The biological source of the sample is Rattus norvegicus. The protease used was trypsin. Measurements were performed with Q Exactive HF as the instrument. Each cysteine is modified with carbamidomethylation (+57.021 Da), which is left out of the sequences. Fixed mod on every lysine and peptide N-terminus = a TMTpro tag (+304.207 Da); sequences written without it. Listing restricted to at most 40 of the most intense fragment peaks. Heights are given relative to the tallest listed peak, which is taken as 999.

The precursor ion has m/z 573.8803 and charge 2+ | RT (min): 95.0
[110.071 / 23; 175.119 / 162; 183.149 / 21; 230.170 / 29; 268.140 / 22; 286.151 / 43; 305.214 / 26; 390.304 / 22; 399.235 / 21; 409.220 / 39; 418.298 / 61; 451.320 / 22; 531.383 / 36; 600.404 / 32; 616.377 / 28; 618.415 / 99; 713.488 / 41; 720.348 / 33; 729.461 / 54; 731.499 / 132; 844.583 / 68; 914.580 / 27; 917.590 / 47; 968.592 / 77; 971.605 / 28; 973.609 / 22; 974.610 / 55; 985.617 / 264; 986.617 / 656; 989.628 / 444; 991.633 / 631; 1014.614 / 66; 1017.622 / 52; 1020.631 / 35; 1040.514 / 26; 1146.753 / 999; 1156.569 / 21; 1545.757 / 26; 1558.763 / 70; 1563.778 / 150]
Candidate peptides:
1) LLSILQR - leaning, 65%
2) LLSLLQR - doubtful, 30%
The sequence fits with Ile and with Leu.
Observed mass: 1145.746 Da
Peak identities for the first candidate: 175.119 is y1, 286.151 is y2-NH3, 305.214 is cleaved tag, 390.304 is a1, 399.235 is y3-NH3, 418.298 is b1, 531.383 is b2, 600.404 is b3-H2O, 616.377 is y5, 618.415 is b3, 713.488 is b4-H2O, 729.461 is y6, 731.499 is b4, 844.583 is b5, 1146.753 is p